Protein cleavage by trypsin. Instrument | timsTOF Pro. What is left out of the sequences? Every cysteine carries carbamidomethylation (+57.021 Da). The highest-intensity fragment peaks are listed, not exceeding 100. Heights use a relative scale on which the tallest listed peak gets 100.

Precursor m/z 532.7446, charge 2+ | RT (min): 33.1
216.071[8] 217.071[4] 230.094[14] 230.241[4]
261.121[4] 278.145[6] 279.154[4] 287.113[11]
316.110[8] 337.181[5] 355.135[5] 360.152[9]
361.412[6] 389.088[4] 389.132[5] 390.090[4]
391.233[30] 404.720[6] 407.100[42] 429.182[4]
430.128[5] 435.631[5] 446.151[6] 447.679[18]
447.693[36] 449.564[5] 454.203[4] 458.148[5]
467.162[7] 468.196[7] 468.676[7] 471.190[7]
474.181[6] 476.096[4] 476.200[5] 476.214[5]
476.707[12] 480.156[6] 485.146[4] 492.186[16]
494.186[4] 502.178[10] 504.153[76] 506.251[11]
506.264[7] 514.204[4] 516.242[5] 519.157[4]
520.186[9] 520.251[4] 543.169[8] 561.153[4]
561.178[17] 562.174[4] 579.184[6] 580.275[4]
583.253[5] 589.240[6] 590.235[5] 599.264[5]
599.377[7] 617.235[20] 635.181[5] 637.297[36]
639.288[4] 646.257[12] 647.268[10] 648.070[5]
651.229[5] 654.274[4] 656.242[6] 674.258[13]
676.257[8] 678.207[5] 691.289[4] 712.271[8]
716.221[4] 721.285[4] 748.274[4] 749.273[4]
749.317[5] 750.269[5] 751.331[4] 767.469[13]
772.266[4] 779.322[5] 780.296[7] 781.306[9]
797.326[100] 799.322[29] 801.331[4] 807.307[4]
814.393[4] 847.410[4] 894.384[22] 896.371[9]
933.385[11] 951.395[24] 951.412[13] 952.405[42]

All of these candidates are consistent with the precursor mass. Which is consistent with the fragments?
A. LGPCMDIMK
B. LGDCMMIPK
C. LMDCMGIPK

A, LGPCMDIMK. The matched b and y ions number 9 for A, 4 for B and 5 for C.

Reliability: 0.99
Marked peaks: y2-NH3 261.121 | y3 391.233 | int. CMD 407.100 | int. GPCM 446.151 | y7++ 447.693 | y8++ 476.214 | int. PCMD 504.153 | y4 506.264 | int. CMDI 520.186 | int. PCMDI 617.235 | y5 637.297 | b6-H2O 656.242 | b6 674.258 | int. PCMDIM 748.274 | y6-H2O 779.322 | y6-NH3 780.296 | y6 797.326 | y7 894.384 | y8-H2O 933.385 | y8 951.412